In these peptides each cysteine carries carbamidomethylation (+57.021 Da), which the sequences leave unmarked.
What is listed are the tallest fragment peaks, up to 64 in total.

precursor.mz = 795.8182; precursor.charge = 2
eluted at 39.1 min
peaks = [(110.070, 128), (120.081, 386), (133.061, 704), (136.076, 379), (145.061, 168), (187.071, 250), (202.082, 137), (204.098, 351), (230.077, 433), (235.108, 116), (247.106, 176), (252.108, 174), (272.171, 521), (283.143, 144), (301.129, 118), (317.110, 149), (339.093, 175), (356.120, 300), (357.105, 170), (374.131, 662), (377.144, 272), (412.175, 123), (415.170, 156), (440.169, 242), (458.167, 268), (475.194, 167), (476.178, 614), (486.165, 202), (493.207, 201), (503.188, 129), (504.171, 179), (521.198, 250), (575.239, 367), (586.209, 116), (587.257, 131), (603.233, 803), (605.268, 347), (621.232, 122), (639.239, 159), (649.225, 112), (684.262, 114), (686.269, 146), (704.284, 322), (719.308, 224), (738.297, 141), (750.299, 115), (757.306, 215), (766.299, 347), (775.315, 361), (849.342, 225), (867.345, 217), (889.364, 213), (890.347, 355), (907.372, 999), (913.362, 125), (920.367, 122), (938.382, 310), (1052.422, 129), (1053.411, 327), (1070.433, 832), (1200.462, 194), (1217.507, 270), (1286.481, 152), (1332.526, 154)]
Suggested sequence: GSNDFYGMNHYTAN
Probability correct: 0.99
Elemental formula: C68H91N19O24S; Matched intensity: 60%; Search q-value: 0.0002; Protein's organism: Sordaria macrospora; Observed mass: 1589.622 Da; Peptide ends: one end was not made by the enzyme; Order taken from the database: G1-S2, G7-M8, H10-Y11
Explained peaks:
| m/z | ion |
|---|---|
| 110.070 | Imm-H |
| 120.081 | Imm-F |
| 133.061 | y1 |
| 136.076 | Imm-Y |
| 145.061 | b2 |
| 187.071 | y2-NH3 |
| 202.082 | int. SN |
| 204.098 | y2 |
| 230.077 | int. ND |
| 252.108 | int. NH |
| 301.129 | int. HY |
| 317.110 | int. SND |
| 356.120 | b4-H2O |
| 357.105 | b4-NH3 |
| 374.131 | b4 |
| 377.144 | int. NDF |
| 415.170 | int. NHY |
| 440.169 | int. GMNH |
| 493.207 | a5 |
| 503.188 | b5-H2O |
| 504.171 | b5-NH3 |
| 521.198 | b5 |
| 587.257 | y5-H2O |
| 605.268 | y5 |
| 684.262 | b6 |
| 719.308 | y6 |
| 889.364 | y8-H2O |
| 890.347 | y8-NH3 |
| 907.372 | y8 |
| 1052.422 | y9-H2O |
| 1053.411 | y9-NH3 |
| 1070.433 | y9 |
| 1200.462 | y10-NH3 |
| 1217.507 | y10 |
| 1286.481 | b11 |
| 1332.526 | y11 |

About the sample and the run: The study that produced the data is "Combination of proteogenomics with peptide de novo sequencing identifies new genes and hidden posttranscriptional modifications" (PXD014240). The sample analysed here came from Sordaria macrospora. Conditions of this sample: strain: R19027 (wild type); genotype: wild type; genome: PRJNA391581; material: mycelium; time: 7 days; medium: BMM liquid medium; method: trypsin digestion, pH 8. Enzymatic digestion was performed using trypsin.